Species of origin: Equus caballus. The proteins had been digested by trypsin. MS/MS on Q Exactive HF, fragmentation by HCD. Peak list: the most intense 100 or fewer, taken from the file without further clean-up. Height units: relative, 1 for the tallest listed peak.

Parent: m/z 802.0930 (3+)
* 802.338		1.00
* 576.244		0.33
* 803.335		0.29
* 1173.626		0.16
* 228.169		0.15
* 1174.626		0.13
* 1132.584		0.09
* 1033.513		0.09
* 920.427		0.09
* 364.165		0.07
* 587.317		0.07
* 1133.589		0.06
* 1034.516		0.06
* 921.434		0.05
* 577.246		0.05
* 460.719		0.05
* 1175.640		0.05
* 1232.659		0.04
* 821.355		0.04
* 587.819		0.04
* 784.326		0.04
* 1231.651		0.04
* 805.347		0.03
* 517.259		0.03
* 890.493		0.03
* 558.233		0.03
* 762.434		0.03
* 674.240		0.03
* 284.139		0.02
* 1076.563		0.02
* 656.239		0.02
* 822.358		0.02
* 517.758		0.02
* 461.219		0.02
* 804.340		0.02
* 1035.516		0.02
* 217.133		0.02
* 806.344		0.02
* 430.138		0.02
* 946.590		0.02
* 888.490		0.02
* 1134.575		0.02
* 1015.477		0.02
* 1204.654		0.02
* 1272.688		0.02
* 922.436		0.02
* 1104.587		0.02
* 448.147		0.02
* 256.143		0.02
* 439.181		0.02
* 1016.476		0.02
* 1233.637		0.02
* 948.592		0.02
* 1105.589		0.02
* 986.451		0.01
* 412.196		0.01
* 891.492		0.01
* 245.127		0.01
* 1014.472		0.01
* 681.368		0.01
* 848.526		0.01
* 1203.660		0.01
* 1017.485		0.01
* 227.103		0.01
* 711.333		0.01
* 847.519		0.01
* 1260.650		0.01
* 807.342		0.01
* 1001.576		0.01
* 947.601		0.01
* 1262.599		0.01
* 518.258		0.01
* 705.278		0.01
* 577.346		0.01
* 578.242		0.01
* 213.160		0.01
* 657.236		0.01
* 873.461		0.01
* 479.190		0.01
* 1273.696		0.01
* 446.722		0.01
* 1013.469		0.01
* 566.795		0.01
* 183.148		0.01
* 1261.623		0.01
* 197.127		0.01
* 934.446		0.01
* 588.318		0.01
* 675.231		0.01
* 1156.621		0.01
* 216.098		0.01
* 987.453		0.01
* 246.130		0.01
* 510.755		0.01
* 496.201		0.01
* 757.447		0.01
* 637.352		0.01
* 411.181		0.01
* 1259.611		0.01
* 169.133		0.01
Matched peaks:
b6++ 411.181
int(PWQ) 412.196
b7++ 460.719
b7++ 13C 461.219
b8++ 517.259
b8++ 13C 517.758
b8++ 13C2 518.258
b9++ 566.795
y10++ 587.317
y10++ 13C 587.819
y10++ 13C2 588.318
y7 762.434
b6 821.355
b6 13C 822.358
y8-NH3 873.461
y8 890.493
y8 13C 891.492
b7 920.427
b7 13C 921.434
b7 13C2 922.436
b8 1033.513
b8 13C 1034.516
b8 13C2 1035.516
y9 1076.563
a9 1104.587
a9 13C 1105.589
b9 1132.584
b9 13C 1133.589
y10 1173.626
y10 13C 1174.626
a10 1203.660
a10 13C 1204.654
b10 1231.651
b10 13C 1232.659
y11 1272.688
y11 13C 1273.696
Proposed peptide: LRC[Carbamidomethyl]DFEVLVVPWQNTSSLLK (fairly confident)
PTMs: carbamidomethylation on C3
Theoretical neutral mass: 2403.2621 Da
Explained intensity: 34%
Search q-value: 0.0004
Organism: Equus caballus
Neutral mass: 2403.257 Da